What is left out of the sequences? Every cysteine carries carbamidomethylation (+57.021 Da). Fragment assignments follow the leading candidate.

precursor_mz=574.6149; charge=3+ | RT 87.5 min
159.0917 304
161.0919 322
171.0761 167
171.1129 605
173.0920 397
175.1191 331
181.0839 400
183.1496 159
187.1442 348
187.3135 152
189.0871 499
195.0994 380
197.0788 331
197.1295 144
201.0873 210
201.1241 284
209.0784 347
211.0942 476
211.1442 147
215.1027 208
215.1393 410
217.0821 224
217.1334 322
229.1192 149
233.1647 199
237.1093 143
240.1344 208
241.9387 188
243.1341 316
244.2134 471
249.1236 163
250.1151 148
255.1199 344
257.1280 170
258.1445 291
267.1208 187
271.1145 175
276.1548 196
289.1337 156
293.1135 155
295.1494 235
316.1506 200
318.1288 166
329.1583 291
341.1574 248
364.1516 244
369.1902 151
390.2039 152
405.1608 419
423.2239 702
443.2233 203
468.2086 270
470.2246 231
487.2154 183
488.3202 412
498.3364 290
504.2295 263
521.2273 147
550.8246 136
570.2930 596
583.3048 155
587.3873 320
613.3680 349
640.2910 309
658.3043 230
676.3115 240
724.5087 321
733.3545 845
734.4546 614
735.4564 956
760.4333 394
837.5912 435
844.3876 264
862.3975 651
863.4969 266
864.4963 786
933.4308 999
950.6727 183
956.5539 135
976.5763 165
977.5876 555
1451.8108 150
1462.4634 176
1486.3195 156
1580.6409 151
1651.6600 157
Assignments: 933.4308 y7, 733.3545 y5, 423.2239 y3, 862.3975 y6, 570.2930 y4, 189.0871 b2, 405.1608 b4, 161.0919 a2, 258.1445 y2-H2O, 844.3876 y6-H2O, 504.2295 b5, 364.1516 int AEY, 676.3115 b7, 658.3043 b7-H2O, 316.1506 int TDV, 276.1548 y2, 171.0761 b2-H2O, 318.1288 int TTD
Matches:
#1 STTDVATIAEYFFEK (prob. 0.99)
Modifications: none
Theoretical neutral mass: 1720.8196 Da
Precursor mass error: +1.9 ppm
Protein's organism: Entamoeba histolytica
Stretches of unproven order: S1-T2, T3-D4, A6-T7, E14-K15
Further peaks fit a co-eluting peptide: GILEFVSLIR [z=2] - 171.1129 b2, 175.1191 y1, 488.3202 y4, 587.3873 y5, 734.4546 y6, 863.4969 y7, 976.5763 y8

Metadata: This sample is of Entamoeba histolytica HM-1:IMSS origin. Sample details: strain: HM-1:IMSS; material: trophozoites; genotype: HA-EhRacM overexpression; treatment: DSP crosslinking; medium: BIS medium; extract: anti-HA co-immunoprecipitation eluate. Protein cleavage by trypsin. Run on Orbitrap Fusion Lumos.